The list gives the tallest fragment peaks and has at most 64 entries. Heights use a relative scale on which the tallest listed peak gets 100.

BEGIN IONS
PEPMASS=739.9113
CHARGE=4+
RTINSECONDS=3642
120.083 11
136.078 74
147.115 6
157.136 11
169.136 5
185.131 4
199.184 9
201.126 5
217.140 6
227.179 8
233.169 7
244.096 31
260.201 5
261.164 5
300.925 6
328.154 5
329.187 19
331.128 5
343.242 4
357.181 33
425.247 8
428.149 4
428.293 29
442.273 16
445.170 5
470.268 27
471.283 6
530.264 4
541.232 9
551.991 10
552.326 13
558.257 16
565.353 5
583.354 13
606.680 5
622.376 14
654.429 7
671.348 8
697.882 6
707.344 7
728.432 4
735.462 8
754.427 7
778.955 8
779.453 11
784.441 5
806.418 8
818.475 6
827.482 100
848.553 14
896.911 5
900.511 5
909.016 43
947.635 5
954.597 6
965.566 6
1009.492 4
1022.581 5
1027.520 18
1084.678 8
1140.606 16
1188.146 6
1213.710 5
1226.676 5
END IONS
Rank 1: AGDLIISGGENIYPTEIEHVLLGHPAIK
Posterior probability: 99%
Close rivals: -
Modified residues: none; Formula: C134H214N34O41; Intensity explained: 76%; Bond coverage: 18 of 27; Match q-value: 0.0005; Protein: 2-succinylbenzoate--CoA ligase (menE, A0A291KHQ6); Protein positions: 381-408; Measured neutral mass: 2955.616 Da; Residues the ladder does not order: A1-D3, S7-E10, E16-E18, H19-V20, P25-A26
Ions assigned: 147.12: y1 +K, 260.20: y2 +I, 428.29: y4 +PA, 565.35: y5 +H, 622.38: y6 +G, 735.46: y7 +L, 848.55: y8 +L, 1084.68: y10 +HV, 728.43: y13^2+ +EIE, 778.96: y14^2+ +T, 827.48: y15^2+ +P, 551.99: y15^3+, 909.02: y16^2+ +Y, 965.57: y17^2+ +I, 1022.58: y18^2+ +N, 244.10: b3 +AGD, 357.18: b4 +L, 470.27: b5 +I, 583.35: b6 +I, 1027.52: b11, 1140.61: b12 +I, 818.48: y15-H2O^2+, 329.19: a4, 442.27: a5, 157.14: int(AI-CO), 185.13: int(AI), 199.18: int(LI-CO), 201.13: int(IS), 227.18: int(LI), 328.15: int(PTE), 331.13: int(SGGE), 707.34: int(PTEIEH), 136.08: imm. Y, 552.33: y15^3+ isotope, 779.45: y14^2+ isotope

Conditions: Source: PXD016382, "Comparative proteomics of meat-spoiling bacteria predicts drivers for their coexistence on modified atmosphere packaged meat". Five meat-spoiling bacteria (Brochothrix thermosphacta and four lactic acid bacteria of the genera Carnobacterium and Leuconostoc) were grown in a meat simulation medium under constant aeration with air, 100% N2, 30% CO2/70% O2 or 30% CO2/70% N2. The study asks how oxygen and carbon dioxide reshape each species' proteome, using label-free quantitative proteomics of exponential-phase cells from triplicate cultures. Sample conditions: material: bacterial cells; medium: meat simulation medium; time: exponential growth phase. Enzyme: trypsin. Instrument: Q Exactive HF-X, HCD.